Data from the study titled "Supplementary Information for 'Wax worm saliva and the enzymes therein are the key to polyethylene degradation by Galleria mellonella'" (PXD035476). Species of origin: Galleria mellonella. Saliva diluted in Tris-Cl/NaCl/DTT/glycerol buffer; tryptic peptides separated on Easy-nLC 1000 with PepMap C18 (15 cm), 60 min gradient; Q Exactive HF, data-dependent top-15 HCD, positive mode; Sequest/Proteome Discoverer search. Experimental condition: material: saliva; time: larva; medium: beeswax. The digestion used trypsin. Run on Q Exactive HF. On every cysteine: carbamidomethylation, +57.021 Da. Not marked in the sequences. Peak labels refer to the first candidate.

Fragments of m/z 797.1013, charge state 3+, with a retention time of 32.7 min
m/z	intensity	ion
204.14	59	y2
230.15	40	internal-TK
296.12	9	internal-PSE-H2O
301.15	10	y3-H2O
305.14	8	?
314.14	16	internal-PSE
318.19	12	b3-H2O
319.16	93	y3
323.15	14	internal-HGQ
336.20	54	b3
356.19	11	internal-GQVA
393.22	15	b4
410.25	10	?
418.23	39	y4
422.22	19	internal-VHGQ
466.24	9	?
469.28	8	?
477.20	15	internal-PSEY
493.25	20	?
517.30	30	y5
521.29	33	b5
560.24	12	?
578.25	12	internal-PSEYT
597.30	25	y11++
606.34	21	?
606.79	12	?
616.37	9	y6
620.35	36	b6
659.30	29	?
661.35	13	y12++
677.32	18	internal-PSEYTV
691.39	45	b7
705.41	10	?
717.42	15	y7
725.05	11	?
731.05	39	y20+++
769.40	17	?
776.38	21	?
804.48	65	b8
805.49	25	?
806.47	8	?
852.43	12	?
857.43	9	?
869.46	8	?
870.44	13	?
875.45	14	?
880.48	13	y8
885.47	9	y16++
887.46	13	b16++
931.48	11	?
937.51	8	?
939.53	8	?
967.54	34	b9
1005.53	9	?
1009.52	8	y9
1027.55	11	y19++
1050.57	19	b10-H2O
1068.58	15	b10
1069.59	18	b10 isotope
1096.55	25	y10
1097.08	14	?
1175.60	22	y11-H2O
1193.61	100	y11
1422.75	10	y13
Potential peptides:
1. VVHGQVALYTKPSEYTVVVN[Deamidated]GK 99%
Modified residues: deamidation on N20
Elemental formula: C109H173N27O33
Calculated mass: 2388.2689 Da
Matched intensity: 76%
Cleavages seen: 19 of 21
From protein: Apolipophorin isoform X1 (LOC113521068, A0A6J1X726)
Protein positions: 1054-1075
Neutral mass: 2388.282 Da
Stretches of unproven order: G21-K22